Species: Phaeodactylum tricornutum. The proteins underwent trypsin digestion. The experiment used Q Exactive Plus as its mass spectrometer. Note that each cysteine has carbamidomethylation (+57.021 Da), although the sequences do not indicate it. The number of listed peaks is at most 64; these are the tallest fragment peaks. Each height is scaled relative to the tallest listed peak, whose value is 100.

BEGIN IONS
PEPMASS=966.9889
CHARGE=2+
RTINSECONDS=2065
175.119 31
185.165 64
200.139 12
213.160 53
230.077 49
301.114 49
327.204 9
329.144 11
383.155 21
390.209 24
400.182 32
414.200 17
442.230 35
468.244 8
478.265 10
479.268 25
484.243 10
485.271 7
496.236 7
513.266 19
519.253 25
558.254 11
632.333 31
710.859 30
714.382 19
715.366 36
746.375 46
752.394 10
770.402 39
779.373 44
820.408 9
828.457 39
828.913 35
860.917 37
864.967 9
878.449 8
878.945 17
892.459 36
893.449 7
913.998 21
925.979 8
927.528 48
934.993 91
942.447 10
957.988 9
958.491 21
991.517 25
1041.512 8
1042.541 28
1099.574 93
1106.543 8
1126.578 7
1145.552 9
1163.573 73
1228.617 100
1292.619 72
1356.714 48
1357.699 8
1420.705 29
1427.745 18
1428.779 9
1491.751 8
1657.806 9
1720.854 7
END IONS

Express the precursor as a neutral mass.
Evaluating 2 × (m/z − 1.00728) gives 1931.963 Da.

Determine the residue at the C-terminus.
The residue is arginine (R).

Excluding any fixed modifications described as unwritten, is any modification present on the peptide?
The answer is yes: oxidation on M12.

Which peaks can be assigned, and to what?
175.119: y1
185.165: a2
200.139: internal-AK
213.160: b2
230.077: internal-ND
301.114: internal-NDA
327.204: b3
329.144: internal-VND
390.209: y3
400.182: internal-VNDA
442.230: b4
485.271: a5
496.236: b5-NH3
513.266: b5
519.253: y4
632.333: y5
710.859: y12 2+
714.382: y13-CH4SO 2+
746.375: y13 2+
752.394: b7-H2O
770.402: b7
779.373: y6
820.408: b15-H2O 2+
828.457: y7-CH4SO
828.913: y15-CH4SO 2+
860.917: y15 2+
892.459: y7
927.528: y8-CH4SO
934.993: prec-CH4SO 2+
942.447: b9
957.988: prec-H2O 2+
958.491: prec-NH3 2+
991.517: y8
1041.512: b10
1099.574: y10-CH4SO
1106.543: y9
1145.552: y10-H2O
1163.573: y10
1228.617: y11-CH4SO
1292.619: y11
1356.714: y12-CH4SO
1420.705: y12
1427.745: y13-CH4SO
1491.751: y13
1657.806: b15

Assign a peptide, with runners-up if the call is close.
1) IVNDAKEGDVIM(+15.99)LENTR (near certain)

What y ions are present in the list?
y1, y3, y4, y5, y6, y7, y8, y9, y10, y11, y12, y13 and y15.

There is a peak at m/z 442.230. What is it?
m/z 442.230 is b4: the first 4 residues (IVND), charge 1+.

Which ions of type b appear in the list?
b2, b3, b4, b5, b7, b9, b10 and b15.

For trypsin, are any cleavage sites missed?
After K6; 1 in total.